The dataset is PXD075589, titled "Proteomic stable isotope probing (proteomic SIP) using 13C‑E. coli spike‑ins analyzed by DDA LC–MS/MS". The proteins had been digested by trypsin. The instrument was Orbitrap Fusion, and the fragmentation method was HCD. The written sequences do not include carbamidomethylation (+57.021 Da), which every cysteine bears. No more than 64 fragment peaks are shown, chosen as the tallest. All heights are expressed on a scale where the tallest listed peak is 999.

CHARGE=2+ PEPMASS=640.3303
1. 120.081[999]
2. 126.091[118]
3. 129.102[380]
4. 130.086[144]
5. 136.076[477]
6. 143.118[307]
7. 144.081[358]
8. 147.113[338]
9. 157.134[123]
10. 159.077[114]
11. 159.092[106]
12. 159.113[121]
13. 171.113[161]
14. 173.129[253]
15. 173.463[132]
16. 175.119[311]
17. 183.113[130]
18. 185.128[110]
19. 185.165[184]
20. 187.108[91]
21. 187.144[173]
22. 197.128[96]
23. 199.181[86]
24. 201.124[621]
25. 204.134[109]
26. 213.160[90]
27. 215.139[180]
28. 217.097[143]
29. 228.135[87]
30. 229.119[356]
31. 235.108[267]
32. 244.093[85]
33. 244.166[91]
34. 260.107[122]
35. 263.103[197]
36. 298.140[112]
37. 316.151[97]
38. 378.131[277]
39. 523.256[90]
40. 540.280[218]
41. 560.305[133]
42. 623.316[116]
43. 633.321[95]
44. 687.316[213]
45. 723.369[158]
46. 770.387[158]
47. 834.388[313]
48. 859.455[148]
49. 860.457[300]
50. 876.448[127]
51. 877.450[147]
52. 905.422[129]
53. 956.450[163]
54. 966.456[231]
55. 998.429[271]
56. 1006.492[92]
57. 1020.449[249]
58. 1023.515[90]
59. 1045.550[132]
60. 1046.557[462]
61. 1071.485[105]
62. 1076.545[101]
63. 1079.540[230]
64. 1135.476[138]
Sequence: VTLDQYGGELGK
How sure: 99%
Modifications: none
Molecular formula: C56H90N14O20
Monoisotopic mass: 1278.6456 Da
Precursor error: +0.4 ppm
Bond coverage: 6 of 11
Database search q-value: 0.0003
Neutral mass: 1278.646 Da
Order not shown by the fragments: V1-T2, D4-Q5, G7-L10
Annotated peaks:
147.113  y1
204.134  y2
560.305  y6
723.369  y7
966.456  y9
1079.540  y10
540.280  y10^2
201.124  b2
129.102  y1-18
130.086  y1-17
187.108  y2-17
183.113  b2-18
173.129  a2
244.093  int. GGE
136.076  Imm-Y